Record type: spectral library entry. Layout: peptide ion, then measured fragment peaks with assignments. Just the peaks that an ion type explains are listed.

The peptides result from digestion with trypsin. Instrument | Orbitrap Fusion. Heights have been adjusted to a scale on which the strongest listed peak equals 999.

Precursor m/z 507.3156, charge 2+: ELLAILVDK
129.102	31	y1-H2O
130.086	38	y1-NH3
147.112	100	y1
157.133	48	internal LA-CO
185.128	36	internal LA
215.139	977	a2
227.175	29	internal LL
243.133	731	b2
356.218	70	b3
441.272	22	internal ILVD
456.282	24	y4-H2O
587.377	141	y5
658.413	523	y6
771.496	999	y7
Reliability: 95%

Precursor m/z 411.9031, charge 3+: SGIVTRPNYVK
117.065	91	a2
129.102	642	y1-H2O
130.086	245	y1-NH3
136.075	171	immonium Y
145.060	96	b2
147.112	350	y1
246.181	62	y2
258.145	94	b3
357.224	67	internal VTR
375.167	25	internal PNY
439.249	406	y7^2+
469.251	41	internal TRPN
479.771	120	y8-H2O^2+
480.268	166	y8-NH3^2+
488.782	999	y8^2+
545.324	184	y9^2+
573.835	310	y10^2+
620.339	71	y5
860.460	28	y7-NH3
877.488	108	y7
976.554	51	y8
Reliability: 99%